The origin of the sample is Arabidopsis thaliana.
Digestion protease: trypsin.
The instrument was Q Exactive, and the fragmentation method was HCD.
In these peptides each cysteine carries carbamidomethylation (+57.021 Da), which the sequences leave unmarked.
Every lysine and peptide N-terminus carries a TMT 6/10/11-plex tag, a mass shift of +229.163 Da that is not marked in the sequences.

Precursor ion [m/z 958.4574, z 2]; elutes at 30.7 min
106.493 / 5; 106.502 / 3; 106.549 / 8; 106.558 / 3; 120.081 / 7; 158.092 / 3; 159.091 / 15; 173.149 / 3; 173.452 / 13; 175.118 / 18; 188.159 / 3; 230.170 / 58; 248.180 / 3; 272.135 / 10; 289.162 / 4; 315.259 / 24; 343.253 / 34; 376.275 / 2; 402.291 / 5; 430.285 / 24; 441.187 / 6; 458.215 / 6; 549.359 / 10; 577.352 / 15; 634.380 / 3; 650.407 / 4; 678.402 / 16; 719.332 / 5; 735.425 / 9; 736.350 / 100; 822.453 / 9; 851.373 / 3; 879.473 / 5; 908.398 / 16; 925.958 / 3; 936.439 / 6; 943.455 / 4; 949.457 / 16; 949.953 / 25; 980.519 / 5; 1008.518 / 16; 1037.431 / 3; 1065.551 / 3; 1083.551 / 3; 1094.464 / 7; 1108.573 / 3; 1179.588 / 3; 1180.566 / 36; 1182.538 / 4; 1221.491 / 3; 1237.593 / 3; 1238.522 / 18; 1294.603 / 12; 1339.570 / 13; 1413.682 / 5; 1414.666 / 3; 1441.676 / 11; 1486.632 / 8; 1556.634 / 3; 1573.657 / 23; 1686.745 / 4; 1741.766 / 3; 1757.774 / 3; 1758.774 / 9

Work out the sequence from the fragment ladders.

The neutral mass of the precursor (m/z 958.4574, 2+) is 1914.900 Da.

Reading from the C-terminal end, the y series starts at water plus a proton (19.018):
y1 175.118: +156.100 = R
y2 289.162: +114.044 = N
y? 736.350: +447.188 = an unassigned stretch
y? 851.373: +115.023 = possibly D
y? 908.398: +57.025 = G
y? 1037.431: +129.033 = E
y? 1094.464: +57.033 = G
y? 1238.522: +144.058 = tentatively G + S, order unknown
y? 1339.570: +101.048 = T
y? 1486.632: +147.062 = F
y? 1573.657: +87.025 = S
The gap from the last y ion to the whole peptide (MH+) is 342.25, which corresponds to L/I with the terminal +229.16

b series read N-terminus first; origin at a proton (1.007):
b1 343.253: +342.246 = L/I with the terminal +229.16
b2 430.285: +87.032 = S
b3 577.352: +147.067 = F
b4 678.402: +101.050 = T
b5 735.425: +57.023 = G
b6 822.453: +87.028 = S
b7 879.473: +57.020 = G
b8 1008.518: +129.045 = E
b9 1065.551: +57.033 = G
b10 1180.566: +115.015 = possibly D
b11 1237.593: +57.027 = G
b12 1294.603: +57.010 = G
b13 1441.676: +147.073 = F
Difference between MH+ less water and the last b ion: 456.22 = an unassigned stretch

Across the two ladders, b 1441.676 to the complement of y 289.162: 186.08 = W

From these steps alone: LSFTGSGEG<gap 115.015>GGFWNR. Each L may be isoleucine.

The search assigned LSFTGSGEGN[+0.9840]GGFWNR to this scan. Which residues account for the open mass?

N[+0.9840] weighs 115.027, for the gap of 115.015.
Calculated mass 1914.906 Da; observed 1914.900 Da.

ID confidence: 0.99
Assigned peaks: 175.118 y1 | 289.162 y2 | 736.350 y6 | 851.373 y7 | 908.398 y8 | 1037.431 y9 | 1094.464 y10 | 1238.522 y12 | 1339.570 y13 | 1486.632 y14 | 1573.657 y15 | 343.253 b1 | 430.285 b2 | 577.352 b3 | 678.402 b4 | 735.425 b5 | 822.453 b6 | 879.473 b7 | 1008.518 b8 | 1065.551 b9 | 1180.566 b10 | 1237.593 b11 | 1294.603 b12 | 1441.676 b13 | 158.092 y1-NH3 | 272.135 y2-NH3 | 458.215 y3-NH3 | 719.332 y6-NH3 | 1221.491 y12-NH3 | 1556.634 y15-NH3 | 315.259 a1 | 402.291 a2 | 549.359 a3 | 650.407 a4 | 980.519 a8 | 1413.682 a13 | 949.457 precursor-H2O++ | 949.953 precursor-NH3++ | 120.081 Imm-F | 159.091 Imm-W | 230.170 intact tag